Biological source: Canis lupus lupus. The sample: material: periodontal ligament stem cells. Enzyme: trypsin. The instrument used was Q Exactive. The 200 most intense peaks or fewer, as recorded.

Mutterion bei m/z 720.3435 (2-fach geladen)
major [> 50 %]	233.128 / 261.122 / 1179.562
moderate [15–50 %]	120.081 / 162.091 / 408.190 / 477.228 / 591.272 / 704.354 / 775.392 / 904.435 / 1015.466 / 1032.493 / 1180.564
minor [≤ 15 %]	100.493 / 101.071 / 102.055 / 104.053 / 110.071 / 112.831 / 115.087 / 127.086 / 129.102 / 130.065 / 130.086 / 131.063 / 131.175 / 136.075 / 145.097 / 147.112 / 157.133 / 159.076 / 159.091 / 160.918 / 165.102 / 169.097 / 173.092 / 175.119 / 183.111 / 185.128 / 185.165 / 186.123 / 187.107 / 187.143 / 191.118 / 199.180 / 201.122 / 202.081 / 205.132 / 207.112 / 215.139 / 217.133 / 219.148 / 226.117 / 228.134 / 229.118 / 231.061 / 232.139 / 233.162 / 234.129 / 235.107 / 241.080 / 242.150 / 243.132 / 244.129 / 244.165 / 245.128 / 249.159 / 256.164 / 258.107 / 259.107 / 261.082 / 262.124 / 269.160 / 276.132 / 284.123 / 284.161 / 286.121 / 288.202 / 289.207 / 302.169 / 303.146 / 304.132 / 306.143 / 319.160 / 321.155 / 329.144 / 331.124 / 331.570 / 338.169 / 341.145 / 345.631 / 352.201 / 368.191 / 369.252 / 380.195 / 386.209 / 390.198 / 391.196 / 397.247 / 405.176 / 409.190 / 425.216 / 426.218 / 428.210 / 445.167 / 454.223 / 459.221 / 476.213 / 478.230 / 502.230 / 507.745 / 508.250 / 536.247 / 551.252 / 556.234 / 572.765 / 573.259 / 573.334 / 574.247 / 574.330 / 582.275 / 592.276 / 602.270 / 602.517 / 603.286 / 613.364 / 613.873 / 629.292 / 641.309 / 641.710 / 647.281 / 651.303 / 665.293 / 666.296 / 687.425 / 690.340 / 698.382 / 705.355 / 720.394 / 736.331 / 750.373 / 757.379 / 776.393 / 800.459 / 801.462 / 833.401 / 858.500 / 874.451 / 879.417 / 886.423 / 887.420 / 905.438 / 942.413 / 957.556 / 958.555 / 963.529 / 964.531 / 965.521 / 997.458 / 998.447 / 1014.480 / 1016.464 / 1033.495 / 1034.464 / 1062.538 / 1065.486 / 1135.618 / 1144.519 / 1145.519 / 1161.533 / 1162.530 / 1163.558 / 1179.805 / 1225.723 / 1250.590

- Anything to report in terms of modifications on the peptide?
  Yes (an acetaldehyde adduct on the N-terminus).

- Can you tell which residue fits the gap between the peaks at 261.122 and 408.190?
  The gap amounts to 147.068; the matching residue is phenylalanine (F) at residue mass 147.068.

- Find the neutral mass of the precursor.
  It is 1438.672 Da, since (m/z − 1.00728) × 2 gives that value.

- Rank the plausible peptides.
  1) (+26)-YAFQEALNSAGDK (0.85)
2) none of these (0.15)

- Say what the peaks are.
  233.128 → a2
261.122 → b2
1179.562 → y11
904.435 → y9
775.392 → y8
591.272 → y6
1015.466 → y10-17
1032.493 → y10
120.081 → imm(F)
1180.564 → y11 M+1
408.190 → b3
162.091 → a1
477.228 → y5
704.354 → y7
136.075 → imm(Y)
129.102 → y1-18
319.160 → y3
665.293 → b5
390.198 → y4
1016.464 → y10-17 M+1
276.132 → internal FQ
147.112 → y1
536.247 → b4
1033.495 → y10 M+1
905.438 → y9 M+1
886.423 → y9-18
262.124 → b2 M+1
101.071 → imm(Q)
234.129 → a2 M+1
776.393 → y8 M+1
1014.480 → y10-18
329.144 → internal QEA
736.331 → b6
405.176 → internal FQE
507.745 → y10-18^2
258.107 → internal QE
574.247 → y6-17
185.128 → internal AL
705.355 → y7 M+1
1162.530 → y11-17
508.250 → a4
666.296 → b5 M+1
1250.590 → y12
157.133 → internal AL-28
573.259 → y6-18
380.195 → a3
592.276 → y6 M+1
130.086 → y1-17
102.055 → imm(E)
476.213 → internal AFQE
887.420 → y9-18 M+1
409.190 → b3 M+1
228.134 → internal LN
202.081 → internal NS
757.379 → y8-18
478.230 → y5 M+1
428.210 → internal EALN
331.124 → internal SAGD
647.281 → b5-18
459.221 → y5-18
244.129 → y2-18
159.076 → internal SA